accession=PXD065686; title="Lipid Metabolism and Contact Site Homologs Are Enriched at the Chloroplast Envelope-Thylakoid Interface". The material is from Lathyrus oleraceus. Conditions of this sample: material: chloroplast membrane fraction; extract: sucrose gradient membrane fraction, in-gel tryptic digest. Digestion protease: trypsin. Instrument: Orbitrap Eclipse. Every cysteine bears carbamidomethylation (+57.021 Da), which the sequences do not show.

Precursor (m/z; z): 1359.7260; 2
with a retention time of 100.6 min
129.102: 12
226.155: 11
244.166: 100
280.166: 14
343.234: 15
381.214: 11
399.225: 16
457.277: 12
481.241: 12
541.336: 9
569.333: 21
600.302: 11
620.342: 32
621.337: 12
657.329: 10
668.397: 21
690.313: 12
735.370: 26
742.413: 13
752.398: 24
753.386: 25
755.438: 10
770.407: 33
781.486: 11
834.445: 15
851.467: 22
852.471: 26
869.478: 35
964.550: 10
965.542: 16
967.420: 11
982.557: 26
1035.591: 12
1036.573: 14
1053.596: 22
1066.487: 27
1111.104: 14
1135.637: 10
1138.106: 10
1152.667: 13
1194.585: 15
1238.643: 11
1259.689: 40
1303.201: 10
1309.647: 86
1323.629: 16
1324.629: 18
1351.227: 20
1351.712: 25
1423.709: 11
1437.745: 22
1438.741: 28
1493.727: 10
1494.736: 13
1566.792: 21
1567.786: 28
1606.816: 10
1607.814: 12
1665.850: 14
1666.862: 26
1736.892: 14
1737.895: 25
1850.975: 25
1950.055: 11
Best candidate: NSPSLTGLVLAVEKPGSFSVDYNVPK, probability 99%
Calculated mass: 2717.4276 Da; Error: +3.6 ppm; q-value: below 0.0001; Protein match: Outer envelope pore protein 24, chloroplastic (OEP24, O49929); Residues: 41-66; Stretches of unproven order: N1-T6, P15-S19, P25-K26
Fragment ions: 129.102 = y1-18, 226.155 = y2-18, 244.166 = y2, 343.234 = y3, 399.225 = PSLT internal, 457.277 = y4, 481.241 = b5-18, 569.333 = PSLTGL internal, 600.302 = b6, 620.342 = y5, 657.329 = b7, 735.370 = y6, 742.413 = a8, 752.398 = b8-18, 753.386 = b8-17, 770.407 = b8, 834.445 = y7, 851.467 = b9-18, 869.478 = b9, 964.550 = b10-18, 965.542 = b10-17, 982.557 = b10, 1035.591 = b11-18, 1036.573 = b11-17, 1053.596 = b11, 1135.637 = b12-17, 1152.667 = b12, 1194.585 = y11-18, 1309.647 = y12, 1351.227 = parent-17(2+), 1437.745 = y13, 1438.741 = y13+i, 1566.792 = y14, 1567.786 = y14+i, 1665.850 = y15, 1666.862 = y15+i, 1736.892 = y16, 1737.895 = y16+i